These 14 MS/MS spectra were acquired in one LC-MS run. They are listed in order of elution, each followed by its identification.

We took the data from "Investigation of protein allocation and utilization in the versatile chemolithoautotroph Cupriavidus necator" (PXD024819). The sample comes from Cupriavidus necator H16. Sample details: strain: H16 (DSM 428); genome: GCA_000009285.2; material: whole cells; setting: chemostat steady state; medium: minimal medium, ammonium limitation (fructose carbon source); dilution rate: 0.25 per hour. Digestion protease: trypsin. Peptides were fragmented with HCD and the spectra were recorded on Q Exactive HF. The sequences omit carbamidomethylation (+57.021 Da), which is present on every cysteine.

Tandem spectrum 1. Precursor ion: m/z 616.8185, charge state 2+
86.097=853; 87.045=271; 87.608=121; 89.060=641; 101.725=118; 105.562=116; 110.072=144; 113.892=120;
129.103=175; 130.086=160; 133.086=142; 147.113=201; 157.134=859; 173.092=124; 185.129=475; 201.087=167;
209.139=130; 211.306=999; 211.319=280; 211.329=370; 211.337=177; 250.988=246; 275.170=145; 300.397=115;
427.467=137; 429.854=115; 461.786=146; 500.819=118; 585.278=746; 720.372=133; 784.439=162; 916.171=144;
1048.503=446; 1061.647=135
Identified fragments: 147.113 y1; 275.170 y3; 720.372 y7; 1048.503 y10; 185.129 b2; 129.103 y1-H2O; 130.086 y1-NH3; 157.134 a2; 86.097 immonium L/I
Match: AIAEQM(+15.99)AVQGAK
Est. probability: 90%
From protein: Dehydrogenase with different specificities (H16_B1240, Q0K1U4)

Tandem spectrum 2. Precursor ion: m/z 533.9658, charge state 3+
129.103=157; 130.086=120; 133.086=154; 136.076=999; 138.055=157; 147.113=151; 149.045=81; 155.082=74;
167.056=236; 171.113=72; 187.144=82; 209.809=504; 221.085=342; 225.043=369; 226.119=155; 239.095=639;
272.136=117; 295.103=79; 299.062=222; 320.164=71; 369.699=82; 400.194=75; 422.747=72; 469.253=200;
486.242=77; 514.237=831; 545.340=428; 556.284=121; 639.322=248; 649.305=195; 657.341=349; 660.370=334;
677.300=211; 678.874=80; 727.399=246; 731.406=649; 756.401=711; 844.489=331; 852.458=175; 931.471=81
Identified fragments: 147.113 y1; 545.340 y4; 660.370 y5; 731.406 y6; 844.489 y7; 422.747 y7++; 556.284 b5; 756.401 b7; 727.399 b13++; 129.103 y1-H2O; 130.086 y1-NH3; 639.322 b6-H2O; 320.164 b6-H2O++; 369.699 b7-H2O++; 852.458 b8-NH3
Match: AREQATVIADIREK
Est. probability: 99%
From protein: H-NS histone family protein (H16_B0227, Q0K4P6)
Likely interfering peptide: RDQNYPGAIAIHHPNVAEK (4+, m/z 533.28): 272.136 b2; 400.194 b3; 514.237 b4; 677.300 b5; 931.471 y8

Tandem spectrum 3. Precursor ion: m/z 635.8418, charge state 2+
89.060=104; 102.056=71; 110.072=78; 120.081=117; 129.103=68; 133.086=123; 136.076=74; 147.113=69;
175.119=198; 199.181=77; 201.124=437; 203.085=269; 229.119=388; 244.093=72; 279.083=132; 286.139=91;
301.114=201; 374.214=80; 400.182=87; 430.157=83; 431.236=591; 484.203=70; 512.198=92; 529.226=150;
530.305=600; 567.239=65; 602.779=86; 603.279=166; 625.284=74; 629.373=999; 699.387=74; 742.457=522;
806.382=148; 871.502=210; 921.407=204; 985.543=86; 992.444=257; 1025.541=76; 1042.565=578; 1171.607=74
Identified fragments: 175.119 y1; 374.214 y4; 431.236 y5; 530.305 y6; 629.373 y7; 742.457 y8; 871.502 y9; 985.543 y10; 1042.565 y11; 1171.607 y12; 229.119 b2; 286.139 b3; 400.182 b4; 529.226 b5; 512.198 b5-NH3; 625.284 b6-NH3; 201.124 a2; 244.093 internal NE; 301.114 internal EGN; 430.157 internal EGNE; 102.056 immonium E
Match: VEGNEIVVGGAAR
Est. probability: 99%
From protein: Carbon monoxide dehydrogenase homolog, medium chain (coxM1, Q0KEI4)

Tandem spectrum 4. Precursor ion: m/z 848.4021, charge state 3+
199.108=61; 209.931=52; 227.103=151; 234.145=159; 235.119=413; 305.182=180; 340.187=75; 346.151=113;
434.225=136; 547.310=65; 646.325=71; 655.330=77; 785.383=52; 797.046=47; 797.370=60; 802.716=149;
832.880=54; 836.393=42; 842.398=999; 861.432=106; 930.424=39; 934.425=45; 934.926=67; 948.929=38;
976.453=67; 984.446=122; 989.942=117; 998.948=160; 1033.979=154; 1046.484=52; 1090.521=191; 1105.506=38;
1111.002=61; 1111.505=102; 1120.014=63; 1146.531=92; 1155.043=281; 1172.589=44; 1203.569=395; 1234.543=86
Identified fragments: 234.145 y2; 305.182 y3; 434.225 y4; 547.310 y5; 861.432 y8; 976.453 y9; 1105.506 y10; 1234.543 y11; 948.929 y16++; 984.446 y17++; 1033.979 y18++; 1090.521 y19++; 1155.043 y20++; 1203.569 y21++; 802.716 y21+++; 235.119 b2; 655.330 b11++; 934.425 b16++; 998.948 b17++; 1120.014 b19++; 346.151 b3-H2O; 646.325 b11-H2O++; 832.880 b14-H2O++; 989.942 b17-H2O++; 1046.484 b18-H2O++; 1111.002 b19-H2O++; 1111.505 b19-NH3++; 1146.531 b20-H2O++; 842.398 precursor-H2O+++; 199.108 internal PE-CO; 227.103 internal PE; 340.187 internal PEI; 934.926 b16++ iso1
Match: HPEIVAYRDLDEEDANEIEASK
Est. probability: 99%
From protein: Succinate--CoA ligase [ADP-forming] subunit beta (sucC, Q0KE75)

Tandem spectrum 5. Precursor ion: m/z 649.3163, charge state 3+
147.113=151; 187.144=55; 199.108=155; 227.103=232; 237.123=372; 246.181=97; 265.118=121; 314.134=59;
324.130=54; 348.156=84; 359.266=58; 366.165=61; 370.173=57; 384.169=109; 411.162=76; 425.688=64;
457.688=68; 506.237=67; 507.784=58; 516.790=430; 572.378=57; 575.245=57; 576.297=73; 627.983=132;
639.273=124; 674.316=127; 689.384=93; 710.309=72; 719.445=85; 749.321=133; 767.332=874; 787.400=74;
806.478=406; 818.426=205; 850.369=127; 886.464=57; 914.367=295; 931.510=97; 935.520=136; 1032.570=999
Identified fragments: 147.113 y1; 246.181 y2; 359.266 y3; 572.378 y5; 719.445 y6; 806.478 y7; 935.520 y8; 1032.570 y9; 516.790 y9++; 324.130 b3; 411.162 b4; 639.273 b6; 710.309 b7; 767.332 b8; 384.169 b8++; 914.367 b9; 457.688 b9++; 507.784 y9-H2O++; 506.237 b5-H2O; 749.321 b8-H2O; 850.369 b9-CH4SO; 627.983 precursor-CH4SO+++; 199.108 internal PE-CO; 227.103 internal PE; 314.134 internal PES; 575.245 internal PESFN; 674.316 internal PESFNV
Match: GEHSIDAGM(+15.99)PESFNVLVK
Est. probability: 99%
From protein: DNA-directed RNA polymerase subunit beta (rpoB, Q0K606)

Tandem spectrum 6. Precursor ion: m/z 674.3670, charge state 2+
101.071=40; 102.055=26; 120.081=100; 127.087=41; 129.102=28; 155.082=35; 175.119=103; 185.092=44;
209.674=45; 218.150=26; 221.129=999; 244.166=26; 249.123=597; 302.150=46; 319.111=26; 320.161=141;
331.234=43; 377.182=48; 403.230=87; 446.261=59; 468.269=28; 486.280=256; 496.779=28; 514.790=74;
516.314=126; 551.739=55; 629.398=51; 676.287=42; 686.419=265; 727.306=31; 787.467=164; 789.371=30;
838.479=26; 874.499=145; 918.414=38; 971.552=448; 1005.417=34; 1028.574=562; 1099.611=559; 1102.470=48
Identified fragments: 175.119 y1; 403.230 y3; 516.314 y4; 629.398 y5; 686.419 y6; 787.467 y7; 874.499 y8; 971.552 y9; 486.280 y9++; 1028.574 y10; 514.790 y10++; 1099.611 y11; 249.123 b2; 320.161 b3; 377.182 b4; 302.150 b3-H2O; 221.129 a2; 127.087 internal GP-CO; 155.082 internal GP; 185.092 internal PS; 102.055 immonium E; 120.081 immonium F
Match: TFAGPSTGIIVER
Est. probability: 99%

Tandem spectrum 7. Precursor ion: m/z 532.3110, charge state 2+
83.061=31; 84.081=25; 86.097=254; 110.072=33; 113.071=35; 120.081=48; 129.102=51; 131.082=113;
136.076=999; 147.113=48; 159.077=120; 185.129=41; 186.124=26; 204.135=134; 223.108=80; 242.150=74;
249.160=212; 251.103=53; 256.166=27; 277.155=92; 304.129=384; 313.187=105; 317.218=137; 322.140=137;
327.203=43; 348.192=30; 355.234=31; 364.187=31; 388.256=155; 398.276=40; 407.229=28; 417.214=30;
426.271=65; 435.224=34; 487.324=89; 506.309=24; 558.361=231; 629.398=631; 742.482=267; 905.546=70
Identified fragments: 147.113 y1; 204.135 y2; 317.218 y3; 388.256 y4; 487.324 y5; 558.361 y6; 629.398 y7; 742.482 y8; 905.546 y9; 159.077 b2; 322.140 b3; 435.224 b4; 129.102 y1-H2O; 186.124 y2-H2O; 304.129 b3-H2O; 417.214 b4-H2O; 131.082 a2; 407.229 a4; 185.129 internal LA; 223.108 internal SY-CO; 242.150 internal AAV; 249.160 internal YL-CO; 251.103 internal SY; 256.166 internal LAA; 277.155 internal YL; 313.187 internal AAVA; 348.192 internal YLA; 355.234 internal LAAV; 364.187 internal SYL; 84.081 immonium K-NH3; 86.097 immonium L/I; 136.076 immonium Y
Match: ASYLAAVALGK
Est. probability: 99%
From protein: Aconitate hydratase B (acnB, Q0K3Q9)

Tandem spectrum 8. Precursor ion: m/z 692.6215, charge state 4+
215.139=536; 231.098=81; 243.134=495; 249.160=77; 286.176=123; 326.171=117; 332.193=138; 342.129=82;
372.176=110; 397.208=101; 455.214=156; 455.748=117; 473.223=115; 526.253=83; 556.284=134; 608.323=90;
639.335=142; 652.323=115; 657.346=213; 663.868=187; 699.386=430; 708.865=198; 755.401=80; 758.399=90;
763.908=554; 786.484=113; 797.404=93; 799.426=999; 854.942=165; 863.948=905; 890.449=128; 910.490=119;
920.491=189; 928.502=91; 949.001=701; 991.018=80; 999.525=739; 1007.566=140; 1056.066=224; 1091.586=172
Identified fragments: 332.193 y3; 556.284 y5; 1007.566 y10; 663.868 y12++; 699.386 y13++; 763.908 y14++; 799.426 y15++; 863.948 y16++; 920.491 y17++; 949.001 y18++; 999.525 y19++; 1056.066 y20++; 1091.586 y21++; 243.134 b2; 372.176 b3; 473.223 b4; 657.346 b6; 928.502 b9; 755.401 y14-NH3++; 854.942 y16-H2O++; 991.018 y19-NH3++; 455.214 b4-H2O; 639.335 b6-H2O; 910.490 b9-H2O; 215.139 a2; 231.098 internal ET; 286.176 internal TLA
Match: IEETLALTGLEAEAYRPAGLLSHGQK
Est. probability: 99%
From protein: ABC-type transporter, ATPase component: HAAT family (urtD, Q0KCQ2)

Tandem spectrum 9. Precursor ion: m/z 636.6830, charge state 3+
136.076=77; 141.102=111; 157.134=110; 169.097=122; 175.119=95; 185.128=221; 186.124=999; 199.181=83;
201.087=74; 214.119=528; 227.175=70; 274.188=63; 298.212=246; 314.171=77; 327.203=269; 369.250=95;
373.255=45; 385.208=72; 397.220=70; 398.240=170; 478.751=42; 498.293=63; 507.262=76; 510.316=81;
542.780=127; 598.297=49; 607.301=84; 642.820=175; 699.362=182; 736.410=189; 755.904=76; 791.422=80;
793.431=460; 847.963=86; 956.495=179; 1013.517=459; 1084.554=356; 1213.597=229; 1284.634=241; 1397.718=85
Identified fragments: 175.119 y1; 274.188 y2; 373.255 y3; 510.316 y4; 736.410 y6; 793.431 y7; 397.220 y7++; 956.495 y8; 478.751 y8++; 1013.517 y9; 507.262 y9++; 1084.554 y10; 542.780 y10++; 1213.597 y11; 607.301 y11++; 1284.634 y12; 642.820 y12++; 1397.718 y13; 699.362 y13++; 755.904 y14++; 791.422 y15++; 847.963 y16++; 214.119 b2; 327.203 b3; 398.240 b4; 598.297 y11-H2O++; 186.124 a2; 157.134 internal LA-CO; 185.128 internal LA; 199.181 internal IL-CO; 201.087 internal AE; 227.175 internal IL; 298.212 internal LAI; 314.171 internal LAE; 369.250 internal AILA; 385.208 internal LAEA; 136.076 immonium Y
Match: NVLAILAEAGYGPEHVVR
Est. probability: 99%
From protein: Endoribonuclease (H16_B1208, Q0K1X6)

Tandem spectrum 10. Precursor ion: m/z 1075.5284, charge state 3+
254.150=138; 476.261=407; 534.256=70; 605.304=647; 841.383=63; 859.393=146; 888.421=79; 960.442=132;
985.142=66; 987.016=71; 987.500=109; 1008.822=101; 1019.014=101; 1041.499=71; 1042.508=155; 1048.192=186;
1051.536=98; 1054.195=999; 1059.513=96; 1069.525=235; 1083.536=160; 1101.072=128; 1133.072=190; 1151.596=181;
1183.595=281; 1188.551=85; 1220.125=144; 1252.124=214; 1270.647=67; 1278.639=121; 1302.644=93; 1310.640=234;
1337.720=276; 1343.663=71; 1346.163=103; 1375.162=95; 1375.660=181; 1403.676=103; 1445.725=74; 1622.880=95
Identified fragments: 476.261 y4; 605.304 y5; 888.421 y8; 1019.014 y18++; 1083.536 y19++; 1133.072 y20++; 1183.595 y21++; 1252.124 y22++; 1302.644 y23++; 1346.163 y24++; 1403.676 y25++; 985.142 y26+++; 1008.822 y27+++; 1042.508 y28+++; 534.256 b5; 859.393 b8; 960.442 b9; 1059.513 b10; 1188.551 b11; 1310.640 b24++; 1375.162 b25++; 987.016 y18-CH4SO++; 1051.536 y19-CH4SO++; 1101.072 y20-CH4SO++; 1151.596 y21-CH4SO++; 1220.125 y22-CH4SO++; 1270.647 y23-CH4SO++; 254.150 b3-H2O; 841.383 b8-H2O; 1041.499 b10-H2O; 1054.195 precursor-CH4SO+++; 1069.525 precursor-H2O+++; 1375.660 b25++ iso1
Match: VTAFDSTHTVESVVM(+15.99)SFIVNRPADEPGFR
Est. probability: 90%

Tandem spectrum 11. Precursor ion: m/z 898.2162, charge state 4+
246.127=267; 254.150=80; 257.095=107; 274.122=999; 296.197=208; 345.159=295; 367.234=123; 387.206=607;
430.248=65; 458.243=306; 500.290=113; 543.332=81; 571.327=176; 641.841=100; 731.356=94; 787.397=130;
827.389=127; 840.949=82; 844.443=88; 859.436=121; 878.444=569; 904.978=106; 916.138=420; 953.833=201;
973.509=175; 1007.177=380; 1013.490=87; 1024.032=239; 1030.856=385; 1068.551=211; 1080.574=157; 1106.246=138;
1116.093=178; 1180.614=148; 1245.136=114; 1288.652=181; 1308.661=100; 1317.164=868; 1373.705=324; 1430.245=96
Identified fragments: 787.397 y7; 1013.490 y9; 641.841 y11++; 840.949 y15++; 904.978 y16++; 973.509 y17++; 1024.032 y18++; 1080.574 y19++; 1116.093 y20++; 1180.614 y21++; 1245.136 y22++; 1288.652 y23++; 859.436 y23+++; 1317.164 y24++; 878.444 y24+++; 1373.705 y25++; 916.138 y25+++; 1430.245 y26++; 953.833 y26+++; 1007.177 y27+++; 1030.856 y28+++; 1068.551 y29+++; 1106.246 y30+++; 274.122 b2; 387.206 b3; 500.290 b4; 571.327 b5; 731.356 b6; 844.443 b7; 246.127 a2; 543.332 a5; 345.159 internal LAC; 458.243 internal CILA
Match: LCILACLIGSEEALTHQAVIDRLPEPGETIDR
Est. probability: 99%
From protein: Transcriptional regulator, Fur-family (H16_A0196, Q0KF73)

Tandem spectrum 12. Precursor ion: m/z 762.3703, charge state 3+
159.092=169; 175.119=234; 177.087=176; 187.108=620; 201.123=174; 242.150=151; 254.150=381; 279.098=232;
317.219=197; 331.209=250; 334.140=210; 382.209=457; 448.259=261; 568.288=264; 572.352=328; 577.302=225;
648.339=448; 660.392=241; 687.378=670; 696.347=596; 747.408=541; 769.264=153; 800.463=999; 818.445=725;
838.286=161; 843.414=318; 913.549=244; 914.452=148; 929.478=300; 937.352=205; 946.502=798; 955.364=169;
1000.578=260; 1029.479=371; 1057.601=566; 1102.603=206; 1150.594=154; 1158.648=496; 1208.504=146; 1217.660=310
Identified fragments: 317.219 y3; 448.259 y4; 577.302 y5; 648.339 y6; 747.408 y7; 818.445 y8; 946.502 y9; 1217.660 y12; 279.098 b2; 769.264 b7; 955.364 b9; 929.478 y9-NH3; 838.286 b8-H2O; 937.352 b9-H2O; 1208.504 b12-H2O; 242.150 internal AVA
Match: YDMCGAASVLGTIQAVAEMGLK
Est. probability: 99%
From protein: Probable cytosol aminopeptidase (pepA, Q0K7F5)

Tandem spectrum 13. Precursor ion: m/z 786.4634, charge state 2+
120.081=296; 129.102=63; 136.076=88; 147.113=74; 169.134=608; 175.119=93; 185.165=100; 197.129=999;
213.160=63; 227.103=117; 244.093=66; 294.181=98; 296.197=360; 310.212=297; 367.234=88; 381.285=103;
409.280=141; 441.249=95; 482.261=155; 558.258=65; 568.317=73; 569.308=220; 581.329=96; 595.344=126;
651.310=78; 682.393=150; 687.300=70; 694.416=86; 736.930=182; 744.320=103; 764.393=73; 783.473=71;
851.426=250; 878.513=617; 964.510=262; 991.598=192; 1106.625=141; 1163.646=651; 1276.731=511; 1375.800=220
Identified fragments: 147.113 y1; 294.181 y2; 441.249 y3; 569.308 y5; 682.393 y6; 878.513 y8; 991.598 y9; 1106.625 y10; 1163.646 y11; 1276.731 y12; 1375.800 y13; 736.930 y14++; 197.129 b2; 296.197 b3; 409.280 b4; 581.329 b6; 694.416 b7; 129.102 y1-H2O; 169.134 a2; 381.285 a4; 185.165 internal VL-CO; 213.160 internal VL; 310.212 internal PVL; 367.234 internal PVLG; 482.261 internal PVLGD; 595.344 internal PVLGDL; 120.081 immonium F
Match: VPVLGDLPVIGAFFK
Est. probability: 99%
From protein: Flp pilus assembly protein, secretin (cpaC2, Q0K4T8)

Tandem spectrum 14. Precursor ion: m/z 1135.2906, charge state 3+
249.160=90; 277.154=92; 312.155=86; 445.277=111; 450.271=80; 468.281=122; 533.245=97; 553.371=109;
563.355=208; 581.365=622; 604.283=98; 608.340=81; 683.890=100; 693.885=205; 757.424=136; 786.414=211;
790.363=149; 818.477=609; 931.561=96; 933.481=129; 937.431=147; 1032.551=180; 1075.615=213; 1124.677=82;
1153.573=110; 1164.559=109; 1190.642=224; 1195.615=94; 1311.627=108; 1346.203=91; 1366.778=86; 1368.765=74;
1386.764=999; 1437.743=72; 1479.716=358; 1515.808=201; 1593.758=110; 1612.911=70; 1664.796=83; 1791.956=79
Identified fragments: 445.277 y4; 608.340 y5; 818.477 y7; 931.561 y8; 1075.615 y10; 1190.642 y11; 1386.764 y13; 693.885 y13++; 1515.808 y14; 1791.956 y16; 581.365 b6; 1124.677 b11; 1366.778 b13; 1612.911 b15; 1368.765 y13-H2O; 563.355 b6-H2O; 553.371 a6; 249.160 internal YL-CO; 277.154 internal YL; 312.155 internal PVD
Match: LTGPLVPSFLVNQFVYLEPVDGSLPLYAQVK
Est. probability: 85%
Close rivals: LTGPVLPSFLVNQFVYLEPVDGSLPLYAQVK (prob. 5%)
Two adjacent residues could be the other way round.
From protein: PhoH family protein (H16_A2270, Q0K9F4)